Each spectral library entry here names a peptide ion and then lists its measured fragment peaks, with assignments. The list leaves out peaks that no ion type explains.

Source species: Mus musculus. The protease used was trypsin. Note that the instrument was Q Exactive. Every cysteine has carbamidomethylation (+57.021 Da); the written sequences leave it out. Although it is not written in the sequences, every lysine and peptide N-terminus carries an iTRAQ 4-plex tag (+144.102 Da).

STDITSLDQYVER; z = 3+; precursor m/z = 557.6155
```text
136.076(18%) imm Y
145.108(24%) whole tag
175.119(32%) y1
287.134(5%) y2-17
304.161(12%) y2
403.230(24%) y3
407.156(5%) int(DQY)
448.216(100%) b3
561.301(35%) b4
566.293(32%) y4
644.337(23%) b5-18
662.347(9%) b5
676.340(6%) y5-18
677.326(19%) y5-17
694.352(36%) y5
731.369(22%) b6-18
749.380(8%) b6
792.353(6%) y6-17
809.379(49%) y6
922.462(8%) y7
1009.492(14%) y8
```
Probability: 99%